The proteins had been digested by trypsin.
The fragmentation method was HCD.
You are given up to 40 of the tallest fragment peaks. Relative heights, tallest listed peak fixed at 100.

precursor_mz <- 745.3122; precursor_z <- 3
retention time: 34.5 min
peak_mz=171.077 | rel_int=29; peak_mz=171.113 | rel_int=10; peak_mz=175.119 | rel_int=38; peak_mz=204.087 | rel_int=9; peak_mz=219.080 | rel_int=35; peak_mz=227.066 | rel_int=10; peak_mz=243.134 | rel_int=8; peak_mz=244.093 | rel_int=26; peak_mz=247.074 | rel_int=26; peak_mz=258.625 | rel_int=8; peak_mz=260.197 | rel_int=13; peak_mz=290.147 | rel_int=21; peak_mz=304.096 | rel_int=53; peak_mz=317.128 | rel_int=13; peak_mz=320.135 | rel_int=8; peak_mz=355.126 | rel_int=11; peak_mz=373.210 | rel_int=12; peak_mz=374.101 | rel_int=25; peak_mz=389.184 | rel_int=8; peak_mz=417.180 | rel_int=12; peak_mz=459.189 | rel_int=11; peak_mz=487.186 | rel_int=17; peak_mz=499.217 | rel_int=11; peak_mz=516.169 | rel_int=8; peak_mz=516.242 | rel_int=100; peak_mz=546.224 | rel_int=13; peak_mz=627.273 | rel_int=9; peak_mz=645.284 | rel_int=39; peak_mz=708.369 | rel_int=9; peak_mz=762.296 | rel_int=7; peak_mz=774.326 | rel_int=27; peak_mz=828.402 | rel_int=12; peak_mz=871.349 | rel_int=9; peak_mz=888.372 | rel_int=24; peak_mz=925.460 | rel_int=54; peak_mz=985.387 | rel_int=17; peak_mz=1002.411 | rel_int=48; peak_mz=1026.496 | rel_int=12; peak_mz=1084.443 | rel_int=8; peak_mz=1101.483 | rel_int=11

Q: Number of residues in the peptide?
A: 19 residues.

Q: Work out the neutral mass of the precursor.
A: Using (m/z − 1.00728) × 3, the mass is 2232.915 Da.

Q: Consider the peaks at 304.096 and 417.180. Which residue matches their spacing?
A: They sit 113.084 apart, and that matches leucine or isoleucine (L/I) (residue mass 113.084).

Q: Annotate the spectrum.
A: 175.119 -> y1 +R, 290.147 -> y2 +D, 516.242 -> y4 +PE, 258.625 -> y4++, 645.284 -> y5 +E, 774.326 -> y6 +E, 888.372 -> y7 +N, 1002.411 -> y8 +N, 1101.483 -> y9 +V, 247.074 -> b2 +DM, 304.096 -> b3 +G, 417.180 -> b4 +L, 546.224 -> b5 +E, 762.296 -> b7 +SE, 499.217 -> y4-NH3, 627.273 -> y5-H2O, 871.349 -> y7-NH3, 985.387 -> y8-NH3, 219.080 -> a2, 389.184 -> a4, 171.113 -> internal GL, 243.134 -> internal LE, 244.093 -> internal QD

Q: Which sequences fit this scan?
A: DMGLESEQDQVNNEEPEDR
Probability correct: 99%

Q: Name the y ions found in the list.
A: y1, y2, y4, y5, y6, y7, y8 and y9.

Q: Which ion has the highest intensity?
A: Ion: y4. m/z: 516.242. Corresponds to the last 4 residues (PEDR), charge 1+.

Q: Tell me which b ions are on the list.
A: b2, b3, b4, b5 and b7.

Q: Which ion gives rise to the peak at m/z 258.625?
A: The ion observed at m/z 258.625 is y4++. It represents the last 4 residues (PEDR), charge 2+.